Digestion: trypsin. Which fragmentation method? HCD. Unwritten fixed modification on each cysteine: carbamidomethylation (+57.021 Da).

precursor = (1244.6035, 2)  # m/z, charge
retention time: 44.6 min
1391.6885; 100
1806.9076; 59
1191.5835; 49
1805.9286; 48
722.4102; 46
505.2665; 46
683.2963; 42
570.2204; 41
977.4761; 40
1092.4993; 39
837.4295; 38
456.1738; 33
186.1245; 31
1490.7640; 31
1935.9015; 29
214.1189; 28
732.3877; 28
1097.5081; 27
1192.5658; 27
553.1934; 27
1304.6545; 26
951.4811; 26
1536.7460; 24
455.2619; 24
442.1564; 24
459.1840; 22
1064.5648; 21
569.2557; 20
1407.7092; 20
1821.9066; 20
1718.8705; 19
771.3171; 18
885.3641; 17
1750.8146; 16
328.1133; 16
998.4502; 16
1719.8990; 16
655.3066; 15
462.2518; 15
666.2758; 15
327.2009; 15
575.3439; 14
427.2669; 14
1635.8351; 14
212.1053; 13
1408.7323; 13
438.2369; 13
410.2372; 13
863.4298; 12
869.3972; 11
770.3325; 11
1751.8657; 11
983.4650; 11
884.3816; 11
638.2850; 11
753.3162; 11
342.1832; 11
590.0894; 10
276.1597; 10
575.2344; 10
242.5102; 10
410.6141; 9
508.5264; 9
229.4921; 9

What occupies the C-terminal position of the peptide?
Lysine, written K.

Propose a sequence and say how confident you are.
NPDDQISDLVSLVDNMNITQEK
Confidence in the match: 0.99

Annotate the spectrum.
276.1597 is y2, 505.2665 is y4, 732.3877 is y6, 863.4298 is y7, 977.4761 is y8, 1092.4993 is y9, 1191.5835 is y10, 1304.6545 is y11, 1391.6885 is y12, 1490.7640 is y13, 1718.8705 is y15, 1805.9286 is y16, 212.1053 is b2, 442.1564 is b4, 570.2204 is b5, 683.2963 is b6, 770.3325 is b7, 885.3641 is b8, 998.4502 is b9, 1097.5081 is b10, 951.4811 is y17-NH3^2, 553.1934 is b5-NH3, 666.2758 is b6-NH3, 753.3162 is b7-NH3, 655.3066 is a6, 328.1133 is internal-PDD, 456.1738 is internal-PDDQ, 569.2557 is internal-PDDQI